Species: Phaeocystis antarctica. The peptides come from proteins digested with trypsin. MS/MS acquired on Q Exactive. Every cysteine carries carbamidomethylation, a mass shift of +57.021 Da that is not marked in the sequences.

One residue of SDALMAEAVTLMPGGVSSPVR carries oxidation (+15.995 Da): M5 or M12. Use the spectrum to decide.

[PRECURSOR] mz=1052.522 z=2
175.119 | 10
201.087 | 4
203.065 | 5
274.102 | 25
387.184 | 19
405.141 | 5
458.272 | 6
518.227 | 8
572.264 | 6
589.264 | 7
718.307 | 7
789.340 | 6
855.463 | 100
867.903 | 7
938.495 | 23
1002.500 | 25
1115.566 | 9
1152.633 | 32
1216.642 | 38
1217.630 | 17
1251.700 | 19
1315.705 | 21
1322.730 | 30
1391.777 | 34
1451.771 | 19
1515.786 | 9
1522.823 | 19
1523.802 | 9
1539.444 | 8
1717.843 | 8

It sits on M12: SDALMAEAVTLM(+15.99)PGGVSSPVR. On the basis of y10 at 1002.500, y12 at 1216.642 and y13 at 1315.705, the site that fits is M12, not M5.

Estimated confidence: almost certain, 99%
Labelled peaks:
- y1, 175.119
- int AE, 201.087
- b2, 203.065
- b3, 274.102
- b4, 387.184
- y4, 458.272
- b5, 518.227
- b6, 589.264
- b7, 718.307
- b8, 789.340
- y9, 855.463
- y10, 1002.500
- y12-CH4SO, 1152.633
- y12, 1216.642
- y13-CH4SO, 1251.700
- y13, 1315.705
- y14-CH4SO, 1322.730
- y15-CH4SO, 1451.771
- y15, 1515.786
- y16-CH4SO, 1522.823
- y17, 1717.843